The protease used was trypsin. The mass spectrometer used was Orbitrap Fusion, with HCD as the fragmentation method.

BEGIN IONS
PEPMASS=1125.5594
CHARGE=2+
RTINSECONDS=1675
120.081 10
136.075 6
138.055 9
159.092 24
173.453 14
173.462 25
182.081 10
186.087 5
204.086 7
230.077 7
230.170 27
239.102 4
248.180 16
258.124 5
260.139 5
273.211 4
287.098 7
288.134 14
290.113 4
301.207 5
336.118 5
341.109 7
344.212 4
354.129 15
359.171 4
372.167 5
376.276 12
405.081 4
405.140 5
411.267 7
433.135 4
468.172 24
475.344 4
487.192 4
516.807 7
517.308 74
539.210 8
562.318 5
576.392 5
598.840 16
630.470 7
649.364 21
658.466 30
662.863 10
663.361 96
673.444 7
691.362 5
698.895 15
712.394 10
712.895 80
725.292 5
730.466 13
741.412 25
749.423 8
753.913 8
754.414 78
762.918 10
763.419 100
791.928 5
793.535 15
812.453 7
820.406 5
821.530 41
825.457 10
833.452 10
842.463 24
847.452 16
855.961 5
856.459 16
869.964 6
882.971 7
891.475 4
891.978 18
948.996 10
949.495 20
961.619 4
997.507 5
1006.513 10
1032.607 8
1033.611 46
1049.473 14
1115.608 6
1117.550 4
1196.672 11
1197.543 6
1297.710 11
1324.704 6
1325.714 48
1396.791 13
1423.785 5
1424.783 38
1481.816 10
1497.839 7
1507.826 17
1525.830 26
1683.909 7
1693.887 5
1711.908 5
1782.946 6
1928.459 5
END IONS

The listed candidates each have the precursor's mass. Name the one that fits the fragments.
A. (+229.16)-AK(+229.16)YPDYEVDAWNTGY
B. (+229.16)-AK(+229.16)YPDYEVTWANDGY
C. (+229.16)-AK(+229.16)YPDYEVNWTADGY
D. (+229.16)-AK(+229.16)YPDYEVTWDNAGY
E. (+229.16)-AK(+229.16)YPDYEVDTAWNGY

B - (+229.16)-AK(+229.16)YPDYEVTWANDGY. Matching the b and y ions to the spectrum gives 12 for A, 23 for B, 14 for C, 18 for D and 15 for E.

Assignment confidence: 0.99
Explained peaks:
immonium Y 136.075
immonium W 159.092
y1 182.081
int AN 186.087
int ND 230.077
intact tag 230.170
y2 239.102
int WA 258.124
int TW-CO 260.139
a1 273.211
int NDG 287.098
int TW 288.134
b1 301.207
y3-H2O 336.118
y3 354.129
int TWA 359.171
int WAN 372.167
y4 468.172
int WAND 487.192
y5 539.210
a2 630.470
b2 658.466
b7++ 663.361
b8++ 712.895
y6 725.292
b9-H2O++ 754.414
b9++ 763.419
a3 793.535
b3 821.530
b10-H2O++ 847.452
b10++ 856.459
b11-H2O++ 882.971
b11++ 891.978
b12++ 948.996
b12++ 13C 949.495
b13-H2O++ 997.507
b13++ 1006.513
b5 1033.611
b6 1196.672
b7 1325.714
a8 1396.791
b8 1424.783
a9 1497.839
b9-H2O 1507.826
b9 1525.830
a10 1683.909
b10-H2O 1693.887
b10 1711.908
b11 1782.946